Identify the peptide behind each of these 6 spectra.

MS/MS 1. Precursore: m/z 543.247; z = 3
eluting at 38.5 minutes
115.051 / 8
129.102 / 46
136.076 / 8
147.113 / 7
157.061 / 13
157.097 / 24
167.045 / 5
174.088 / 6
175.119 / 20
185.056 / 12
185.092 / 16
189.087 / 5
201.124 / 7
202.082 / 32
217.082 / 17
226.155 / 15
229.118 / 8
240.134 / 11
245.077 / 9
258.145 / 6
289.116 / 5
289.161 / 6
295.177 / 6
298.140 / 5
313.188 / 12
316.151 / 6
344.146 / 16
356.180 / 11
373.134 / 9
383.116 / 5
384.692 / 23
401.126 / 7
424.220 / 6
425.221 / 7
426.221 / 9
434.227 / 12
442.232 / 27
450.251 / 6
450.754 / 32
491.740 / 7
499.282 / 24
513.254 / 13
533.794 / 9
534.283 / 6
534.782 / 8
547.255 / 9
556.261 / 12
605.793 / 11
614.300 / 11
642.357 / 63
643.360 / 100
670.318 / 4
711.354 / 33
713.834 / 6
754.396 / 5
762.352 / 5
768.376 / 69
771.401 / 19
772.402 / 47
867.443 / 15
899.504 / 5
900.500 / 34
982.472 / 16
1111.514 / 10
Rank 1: SNSEVEDVGPTSHNR
Probability: 99%
Labelled peaks:
115.051 / 8 "n/a"
129.102 / 46 "n/a"
136.076 / 8 "n/a"
147.113 / 7 "n/a"
157.061 / 13 "n/a"
157.097 / 24 "n/a"
167.045 / 5 "n/a"
174.088 / 6 "a2"
175.119 / 20 "y1"
185.056 / 12 "b2-NH3"
185.092 / 16 "n/a"
189.087 / 5 "n/a"
201.124 / 7 "n/a"
202.082 / 32 "b2"
217.082 / 17 "n/a"
226.155 / 15 "n/a"
229.118 / 8 "n/a"
240.134 / 11 "n/a"
245.077 / 9 "n/a"
258.145 / 6 "n/a"
289.116 / 5 "b3"
289.161 / 6 "y2"
295.177 / 6 "n/a"
298.140 / 5 "int. SEV-H2O"
313.188 / 12 "n/a"
316.151 / 6 "int. SEV"
344.146 / 16 "int. VED"
356.180 / 11 "y6++"
373.134 / 9 "n/a"
383.116 / 5 "n/a"
384.692 / 23 "y7++"
401.126 / 7 "b4-NH3"
424.220 / 6 "n/a"
425.221 / 7 "y8-H2O++"
426.221 / 9 "y3"
434.227 / 12 "y8++"
442.232 / 27 "n/a"
450.251 / 6 "n/a"
450.754 / 32 "n/a"
491.740 / 7 "y9++"
499.282 / 24 "n/a"
513.254 / 13 "y4"
533.794 / 9 "n/a"
534.283 / 6 "n/a"
534.782 / 8 "n/a"
547.255 / 9 "y10-H2O++"
556.261 / 12 "y10++"
605.793 / 11 "y11++"
614.300 / 11 "y5"
642.357 / 63 "n/a"
643.360 / 100 "n/a"
670.318 / 4 "y12++"
711.354 / 33 "y6"
713.834 / 6 "y13++"
754.396 / 5 "n/a"
762.352 / 5 "n/a"
768.376 / 69 "y7"
771.401 / 19 "n/a"
772.402 / 47 "n/a"
867.443 / 15 "y8"
899.504 / 5 "n/a"
900.500 / 34 "n/a"
982.472 / 16 "y9"
1111.514 / 10 "y10"

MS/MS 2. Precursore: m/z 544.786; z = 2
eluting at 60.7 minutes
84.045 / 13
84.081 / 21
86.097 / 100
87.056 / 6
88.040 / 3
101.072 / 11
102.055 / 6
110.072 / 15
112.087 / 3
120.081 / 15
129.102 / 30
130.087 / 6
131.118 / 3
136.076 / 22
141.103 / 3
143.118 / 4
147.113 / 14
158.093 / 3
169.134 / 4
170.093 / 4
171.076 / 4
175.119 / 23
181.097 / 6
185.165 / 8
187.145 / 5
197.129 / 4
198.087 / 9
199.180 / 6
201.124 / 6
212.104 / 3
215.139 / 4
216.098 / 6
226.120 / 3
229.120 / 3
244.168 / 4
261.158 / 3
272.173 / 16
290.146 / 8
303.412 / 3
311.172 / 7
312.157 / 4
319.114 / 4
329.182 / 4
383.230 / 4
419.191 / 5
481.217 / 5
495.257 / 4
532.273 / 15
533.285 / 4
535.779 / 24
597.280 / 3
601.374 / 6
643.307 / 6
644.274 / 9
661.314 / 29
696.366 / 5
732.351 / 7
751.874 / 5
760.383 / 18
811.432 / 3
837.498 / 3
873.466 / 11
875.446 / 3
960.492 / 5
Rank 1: QSLVELEDR
Probability: 99%
Labelled peaks:
84.045 / 13 "imm E-H2O"
84.081 / 21 "n/a"
86.097 / 100 "imm L/I"
87.056 / 6 "n/a"
88.040 / 3 "imm D"
101.072 / 11 "a1"
102.055 / 6 "imm E"
110.072 / 15 "n/a"
112.087 / 3 "imm R-NH3"
120.081 / 15 "n/a"
129.102 / 30 "n/a"
130.087 / 6 "n/a"
131.118 / 3 "n/a"
136.076 / 22 "n/a"
141.103 / 3 "n/a"
143.118 / 4 "n/a"
147.113 / 14 "n/a"
158.093 / 3 "y1-NH3"
169.134 / 4 "n/a"
170.093 / 4 "n/a"
171.076 / 4 "n/a"
175.119 / 23 "y1"
181.097 / 6 "n/a"
185.165 / 8 "n/a"
187.145 / 5 "n/a"
197.129 / 4 "n/a"
198.087 / 9 "b2-H2O"
199.180 / 6 "n/a"
201.124 / 6 "int. SL"
212.104 / 3 "n/a"
215.139 / 4 "n/a"
216.098 / 6 "b2"
226.120 / 3 "n/a"
229.120 / 3 "int. VE"
244.168 / 4 "n/a"
261.158 / 3 "n/a"
272.173 / 16 "n/a"
290.146 / 8 "y2"
303.412 / 3 "n/a"
311.172 / 7 "b3-H2O"
312.157 / 4 "b3-NH3"
319.114 / 4 "n/a"
329.182 / 4 "b3"
383.230 / 4 "n/a"
419.191 / 5 "y3"
481.217 / 5 "n/a"
495.257 / 4 "n/a"
532.273 / 15 "y4"
533.285 / 4 "n/a"
535.779 / 24 "prec-H2O++"
597.280 / 3 "n/a"
601.374 / 6 "n/a"
643.307 / 6 "y5-H2O"
644.274 / 9 "n/a"
661.314 / 29 "y5"
696.366 / 5 "n/a"
732.351 / 7 "n/a"
751.874 / 5 "n/a"
760.383 / 18 "y6"
811.432 / 3 "n/a"
837.498 / 3 "n/a"
873.466 / 11 "y7"
875.446 / 3 "n/a"
960.492 / 5 "y8"

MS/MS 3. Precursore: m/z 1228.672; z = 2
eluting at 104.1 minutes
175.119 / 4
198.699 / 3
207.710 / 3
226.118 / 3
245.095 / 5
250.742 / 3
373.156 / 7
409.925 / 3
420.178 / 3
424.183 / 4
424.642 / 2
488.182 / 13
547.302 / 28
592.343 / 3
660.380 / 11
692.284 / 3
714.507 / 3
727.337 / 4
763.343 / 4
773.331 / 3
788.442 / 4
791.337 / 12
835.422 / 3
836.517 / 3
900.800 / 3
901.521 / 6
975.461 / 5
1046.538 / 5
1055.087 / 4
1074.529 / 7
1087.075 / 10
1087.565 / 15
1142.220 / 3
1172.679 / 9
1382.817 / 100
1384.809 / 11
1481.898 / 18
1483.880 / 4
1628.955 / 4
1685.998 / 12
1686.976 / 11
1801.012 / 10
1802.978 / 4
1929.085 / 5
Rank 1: LGLPM[Oxidation]GADGFVPLGTLLQLPQFR
Probability: 99%
Labelled peaks:
175.119 / 4 "y1"
198.699 / 3 "n/a"
207.710 / 3 "n/a"
226.118 / 3 "int. PQ"
245.095 / 5 "int. PM[Oxidation]"
250.742 / 3 "n/a"
373.156 / 7 "int. PM[Oxidation]GA"
409.925 / 3 "n/a"
420.178 / 3 "n/a"
424.183 / 4 "n/a"
424.642 / 2 "n/a"
488.182 / 13 "int. PM[Oxidation]GAD"
547.302 / 28 "y4"
592.343 / 3 "b7-CH4SO"
660.380 / 11 "y5"
692.284 / 3 "n/a"
714.507 / 3 "n/a"
727.337 / 4 "n/a"
763.343 / 4 "n/a"
773.331 / 3 "n/a"
788.442 / 4 "y6"
791.337 / 12 "n/a"
835.422 / 3 "n/a"
836.517 / 3 "n/a"
900.800 / 3 "n/a"
901.521 / 6 "y7"
975.461 / 5 "b10"
1046.538 / 5 "a11"
1055.087 / 4 "n/a"
1074.529 / 7 "b11"
1087.075 / 10 "y20++"
1087.565 / 15 "n/a"
1142.220 / 3 "n/a"
1172.679 / 9 "y10"
1382.817 / 100 "y12"
1384.809 / 11 "n/a"
1481.898 / 18 "y13"
1483.880 / 4 "n/a"
1628.955 / 4 "y14"
1685.998 / 12 "y15"
1686.976 / 11 "n/a"
1801.012 / 10 "y16"
1802.978 / 4 "n/a"
1929.085 / 5 "y18"

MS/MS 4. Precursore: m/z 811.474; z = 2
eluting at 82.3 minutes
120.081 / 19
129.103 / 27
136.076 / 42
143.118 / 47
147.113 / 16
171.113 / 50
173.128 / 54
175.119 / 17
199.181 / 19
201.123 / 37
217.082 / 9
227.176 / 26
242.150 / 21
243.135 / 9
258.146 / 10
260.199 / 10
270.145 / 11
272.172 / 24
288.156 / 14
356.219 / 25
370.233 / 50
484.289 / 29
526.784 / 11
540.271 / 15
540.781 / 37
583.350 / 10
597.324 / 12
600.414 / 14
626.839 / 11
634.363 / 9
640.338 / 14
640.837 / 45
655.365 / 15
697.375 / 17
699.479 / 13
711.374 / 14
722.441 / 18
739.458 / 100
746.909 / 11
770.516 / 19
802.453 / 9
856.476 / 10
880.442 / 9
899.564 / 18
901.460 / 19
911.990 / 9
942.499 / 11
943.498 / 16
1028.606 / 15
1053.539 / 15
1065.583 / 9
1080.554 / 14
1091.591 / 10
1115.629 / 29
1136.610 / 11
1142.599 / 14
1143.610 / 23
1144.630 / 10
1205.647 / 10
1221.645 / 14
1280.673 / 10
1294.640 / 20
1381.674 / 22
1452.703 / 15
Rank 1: LLELADIDPTLRPR
Probability: 90%
Labelled peaks:
120.081 / 19 "n/a"
129.103 / 27 "n/a"
136.076 / 42 "n/a"
143.118 / 47 "n/a"
147.113 / 16 "n/a"
171.113 / 50 "n/a"
173.128 / 54 "n/a"
175.119 / 17 "y1"
199.181 / 19 "a2"
201.123 / 37 "n/a"
217.082 / 9 "n/a"
227.176 / 26 "b2"
242.150 / 21 "n/a"
243.135 / 9 "n/a"
258.146 / 10 "n/a"
260.199 / 10 "n/a"
270.145 / 11 "n/a"
272.172 / 24 "y2"
288.156 / 14 "n/a"
356.219 / 25 "b3"
370.233 / 50 "n/a"
484.289 / 29 "y8++"
526.784 / 11 "n/a"
540.271 / 15 "n/a"
540.781 / 37 "n/a"
583.350 / 10 "n/a"
597.324 / 12 "n/a"
600.414 / 14 "n/a"
626.839 / 11 "n/a"
634.363 / 9 "n/a"
640.338 / 14 "n/a"
640.837 / 45 "n/a"
655.365 / 15 "b6"
697.375 / 17 "n/a"
699.479 / 13 "n/a"
711.374 / 14 "n/a"
722.441 / 18 "n/a"
739.458 / 100 "y6"
746.909 / 11 "n/a"
770.516 / 19 "n/a"
802.453 / 9 "n/a"
856.476 / 10 "n/a"
880.442 / 9 "n/a"
899.564 / 18 "n/a"
901.460 / 19 "n/a"
911.990 / 9 "n/a"
942.499 / 11 "n/a"
943.498 / 16 "n/a"
1028.606 / 15 "n/a"
1053.539 / 15 "n/a"
1065.583 / 9 "n/a"
1080.554 / 14 "n/a"
1091.591 / 10 "n/a"
1115.629 / 29 "n/a"
1136.610 / 11 "y10-NH3"
1142.599 / 14 "n/a"
1143.610 / 23 "n/a"
1144.630 / 10 "n/a"
1205.647 / 10 "n/a"
1221.645 / 14 "n/a"
1280.673 / 10 "n/a"
1294.640 / 20 "n/a"
1381.674 / 22 "n/a"
1452.703 / 15 "n/a"

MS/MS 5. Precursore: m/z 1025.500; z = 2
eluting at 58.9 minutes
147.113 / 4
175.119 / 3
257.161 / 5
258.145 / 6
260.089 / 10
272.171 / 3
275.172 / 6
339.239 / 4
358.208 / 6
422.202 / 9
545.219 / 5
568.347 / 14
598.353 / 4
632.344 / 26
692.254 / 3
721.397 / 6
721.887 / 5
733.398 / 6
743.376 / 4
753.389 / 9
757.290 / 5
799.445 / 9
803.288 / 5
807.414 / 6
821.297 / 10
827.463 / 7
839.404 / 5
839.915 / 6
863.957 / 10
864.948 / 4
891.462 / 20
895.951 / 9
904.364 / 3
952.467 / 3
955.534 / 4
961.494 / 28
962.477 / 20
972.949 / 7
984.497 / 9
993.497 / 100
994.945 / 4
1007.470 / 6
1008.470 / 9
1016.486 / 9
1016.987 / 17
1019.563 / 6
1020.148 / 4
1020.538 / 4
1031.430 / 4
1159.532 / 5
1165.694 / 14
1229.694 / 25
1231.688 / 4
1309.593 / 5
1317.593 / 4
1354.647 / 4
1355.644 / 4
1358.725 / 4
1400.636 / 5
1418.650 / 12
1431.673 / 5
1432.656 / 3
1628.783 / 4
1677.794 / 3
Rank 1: SGDLGDM[Oxidation]EPLKGTTPLM[Oxidation]QK
Probability: 99%
Labelled peaks:
147.113 / 4 "y1"
175.119 / 3 "n/a"
257.161 / 5 "y2-H2O"
258.145 / 6 "y2-NH3"
260.089 / 10 "b3"
272.171 / 3 "n/a"
275.172 / 6 "y2"
339.239 / 4 "int. PLK"
358.208 / 6 "y3-CH4SO"
422.202 / 9 "y3"
545.219 / 5 "b6"
568.347 / 14 "y5-CH4SO"
598.353 / 4 "int. PLKGTT"
632.344 / 26 "y5"
692.254 / 3 "b7"
721.397 / 6 "n/a"
721.887 / 5 "n/a"
733.398 / 6 "y6"
743.376 / 4 "n/a"
753.389 / 9 "y13++"
757.290 / 5 "n/a"
799.445 / 9 "n/a"
803.288 / 5 "b8-H2O"
807.414 / 6 "y15-CH4SO++"
821.297 / 10 "b8"
827.463 / 7 "y8-CH4SO"
839.404 / 5 "y15++"
839.915 / 6 "n/a"
863.957 / 10 "y16-CH4SO++"
864.948 / 4 "n/a"
891.462 / 20 "y8"
895.951 / 9 "y16++"
904.364 / 3 "n/a"
952.467 / 3 "n/a"
955.534 / 4 "n/a"
961.494 / 28 "n/a"
962.477 / 20 "n/a"
972.949 / 7 "n/a"
984.497 / 9 "n/a"
993.497 / 100 "prec-CH4SO++"
994.945 / 4 "n/a"
1007.470 / 6 "n/a"
1008.470 / 9 "n/a"
1016.486 / 9 "prec-H2O++"
1016.987 / 17 "prec-NH3++"
1019.563 / 6 "y9"
1020.148 / 4 "n/a"
1020.538 / 4 "n/a"
1031.430 / 4 "b10"
1159.532 / 5 "b11"
1165.694 / 14 "y11-CH4SO"
1229.694 / 25 "y11"
1231.688 / 4 "n/a"
1309.593 / 5 "n/a"
1317.593 / 4 "b13"
1354.647 / 4 "b14-CH4SO"
1355.644 / 4 "b14-CH4SO isotope"
1358.725 / 4 "y12"
1400.636 / 5 "b14-H2O"
1418.650 / 12 "b14"
1431.673 / 5 "n/a"
1432.656 / 3 "n/a"
1628.783 / 4 "b16"
1677.794 / 3 "y15"

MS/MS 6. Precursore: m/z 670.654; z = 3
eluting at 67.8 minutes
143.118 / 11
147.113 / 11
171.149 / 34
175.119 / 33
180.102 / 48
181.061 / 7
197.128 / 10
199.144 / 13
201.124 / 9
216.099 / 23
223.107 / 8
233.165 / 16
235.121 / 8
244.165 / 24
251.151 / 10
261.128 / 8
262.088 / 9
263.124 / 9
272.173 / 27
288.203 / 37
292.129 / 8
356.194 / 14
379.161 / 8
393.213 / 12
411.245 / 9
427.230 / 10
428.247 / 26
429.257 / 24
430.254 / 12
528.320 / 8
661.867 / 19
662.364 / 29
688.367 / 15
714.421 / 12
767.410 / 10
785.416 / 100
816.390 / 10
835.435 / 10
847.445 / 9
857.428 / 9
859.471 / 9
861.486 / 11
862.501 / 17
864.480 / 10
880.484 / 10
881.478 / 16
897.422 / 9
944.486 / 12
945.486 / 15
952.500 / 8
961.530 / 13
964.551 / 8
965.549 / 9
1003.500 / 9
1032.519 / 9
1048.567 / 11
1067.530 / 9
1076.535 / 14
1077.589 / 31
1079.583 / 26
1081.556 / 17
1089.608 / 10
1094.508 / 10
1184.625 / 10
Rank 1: GLPHWNSQSSMPSTPDLR
Probability: 90%
Labelled peaks:
143.118 / 11 "a2"
147.113 / 11 "n/a"
171.149 / 34 "n/a"
175.119 / 33 "y1"
180.102 / 48 "n/a"
181.061 / 7 "n/a"
197.128 / 10 "n/a"
199.144 / 13 "n/a"
201.124 / 9 "n/a"
216.099 / 23 "n/a"
223.107 / 8 "n/a"
233.165 / 16 "n/a"
235.121 / 8 "n/a"
244.165 / 24 "n/a"
251.151 / 10 "n/a"
261.128 / 8 "n/a"
262.088 / 9 "n/a"
263.124 / 9 "n/a"
272.173 / 27 "n/a"
288.203 / 37 "y2"
292.129 / 8 "n/a"
356.194 / 14 "n/a"
379.161 / 8 "n/a"
393.213 / 12 "y7++"
411.245 / 9 "n/a"
427.230 / 10 "n/a"
428.247 / 26 "n/a"
429.257 / 24 "n/a"
430.254 / 12 "n/a"
528.320 / 8 "n/a"
661.867 / 19 "n/a"
662.364 / 29 "n/a"
688.367 / 15 "y6"
714.421 / 12 "n/a"
767.410 / 10 "y7-H2O"
785.416 / 100 "y7"
816.390 / 10 "n/a"
835.435 / 10 "n/a"
847.445 / 9 "n/a"
857.428 / 9 "n/a"
859.471 / 9 "n/a"
861.486 / 11 "n/a"
862.501 / 17 "n/a"
864.480 / 10 "n/a"
880.484 / 10 "n/a"
881.478 / 16 "n/a"
897.422 / 9 "n/a"
944.486 / 12 "n/a"
945.486 / 15 "n/a"
952.500 / 8 "n/a"
961.530 / 13 "n/a"
964.551 / 8 "n/a"
965.549 / 9 "n/a"
1003.500 / 9 "y9"
1032.519 / 9 "n/a"
1048.567 / 11 "n/a"
1067.530 / 9 "n/a"
1076.535 / 14 "n/a"
1077.589 / 31 "n/a"
1079.583 / 26 "n/a"
1081.556 / 17 "n/a"
1089.608 / 10 "n/a"
1094.508 / 10 "b10"
1184.625 / 10 "n/a"

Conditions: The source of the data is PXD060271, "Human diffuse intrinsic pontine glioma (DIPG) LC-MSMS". Sampled organism(s): Homo sapiens. Sample details: material: cells; extract: anti-Flag immunoprecipitation. The protease here was trypsin. How were the spectra acquired? On Q Exactive HF, using HCD.